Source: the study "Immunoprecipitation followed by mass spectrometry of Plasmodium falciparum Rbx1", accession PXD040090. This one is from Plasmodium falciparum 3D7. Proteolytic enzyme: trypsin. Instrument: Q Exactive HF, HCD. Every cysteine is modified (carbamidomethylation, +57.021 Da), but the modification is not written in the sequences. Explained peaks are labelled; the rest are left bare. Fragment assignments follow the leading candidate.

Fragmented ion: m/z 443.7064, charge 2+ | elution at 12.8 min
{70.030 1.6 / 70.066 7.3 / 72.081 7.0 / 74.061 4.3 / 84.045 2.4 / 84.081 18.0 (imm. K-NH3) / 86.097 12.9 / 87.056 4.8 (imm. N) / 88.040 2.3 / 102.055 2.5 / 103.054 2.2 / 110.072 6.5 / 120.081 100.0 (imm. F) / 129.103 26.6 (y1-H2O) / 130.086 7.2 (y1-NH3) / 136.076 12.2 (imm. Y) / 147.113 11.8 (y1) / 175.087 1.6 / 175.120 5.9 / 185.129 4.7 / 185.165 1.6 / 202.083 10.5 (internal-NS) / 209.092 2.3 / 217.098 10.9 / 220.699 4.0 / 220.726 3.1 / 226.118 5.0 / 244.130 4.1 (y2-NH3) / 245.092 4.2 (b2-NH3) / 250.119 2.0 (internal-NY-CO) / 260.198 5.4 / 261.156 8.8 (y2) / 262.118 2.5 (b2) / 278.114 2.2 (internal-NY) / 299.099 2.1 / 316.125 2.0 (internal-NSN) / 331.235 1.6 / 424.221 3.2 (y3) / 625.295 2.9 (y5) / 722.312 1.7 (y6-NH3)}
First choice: FNSNYNK
Confidence in the match: very high
Modifications: none
Precursor error: +0.2 ppm
Share of listed intensity explained: 70%
Cleavages seen: 4 of 6
Species: Plasmodium falciparum
Neutral mass: 885.398 Da
Order taken from the database: F1-N2, S3-N4